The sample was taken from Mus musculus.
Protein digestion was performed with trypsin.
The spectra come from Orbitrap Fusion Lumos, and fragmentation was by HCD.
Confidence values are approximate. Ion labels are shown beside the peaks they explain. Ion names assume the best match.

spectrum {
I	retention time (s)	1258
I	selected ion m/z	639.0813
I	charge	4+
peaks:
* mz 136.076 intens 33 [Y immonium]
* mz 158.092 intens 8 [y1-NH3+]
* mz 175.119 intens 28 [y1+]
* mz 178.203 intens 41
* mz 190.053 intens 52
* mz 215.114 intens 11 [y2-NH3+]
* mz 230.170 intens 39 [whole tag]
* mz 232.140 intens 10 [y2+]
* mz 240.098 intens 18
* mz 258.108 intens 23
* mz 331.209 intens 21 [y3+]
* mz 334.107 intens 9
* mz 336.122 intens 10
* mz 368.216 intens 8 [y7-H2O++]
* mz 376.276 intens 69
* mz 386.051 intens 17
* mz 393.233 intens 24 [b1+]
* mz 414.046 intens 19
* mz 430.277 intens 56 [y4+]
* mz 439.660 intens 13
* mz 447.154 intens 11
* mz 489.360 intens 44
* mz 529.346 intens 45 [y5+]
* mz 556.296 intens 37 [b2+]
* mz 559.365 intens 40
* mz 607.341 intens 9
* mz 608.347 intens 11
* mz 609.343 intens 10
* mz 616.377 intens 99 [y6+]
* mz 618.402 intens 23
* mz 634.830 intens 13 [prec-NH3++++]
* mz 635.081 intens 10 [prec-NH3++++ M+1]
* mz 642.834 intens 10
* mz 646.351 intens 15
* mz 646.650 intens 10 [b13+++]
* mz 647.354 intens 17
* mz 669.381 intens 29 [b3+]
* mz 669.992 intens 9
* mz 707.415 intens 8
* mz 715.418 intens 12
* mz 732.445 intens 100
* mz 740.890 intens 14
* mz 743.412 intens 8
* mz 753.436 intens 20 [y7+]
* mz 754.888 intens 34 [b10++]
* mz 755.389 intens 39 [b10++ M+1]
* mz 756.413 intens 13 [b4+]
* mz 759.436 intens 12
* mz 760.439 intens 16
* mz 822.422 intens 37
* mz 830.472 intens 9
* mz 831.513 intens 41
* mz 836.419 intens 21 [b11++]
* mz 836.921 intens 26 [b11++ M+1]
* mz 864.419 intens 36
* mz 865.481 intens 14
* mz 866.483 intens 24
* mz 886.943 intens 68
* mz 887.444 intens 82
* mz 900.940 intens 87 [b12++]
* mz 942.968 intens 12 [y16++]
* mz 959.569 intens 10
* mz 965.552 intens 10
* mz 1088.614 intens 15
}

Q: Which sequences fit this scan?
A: (+229.16)-YYLSNQERPQYEHSVVVGR
Confidence: almost certain, 99%

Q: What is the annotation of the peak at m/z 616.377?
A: The ion at m/z 616.377 is y6+, corresponding to the last 6 residues (SVVVGR), charge 1+.

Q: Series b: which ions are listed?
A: b1, b2, b3, b4, b10, b11, b12 and b13.

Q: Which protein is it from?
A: SEC14-like protein 4 (Sec14l4, Q8R0F9), residues 268 to 286.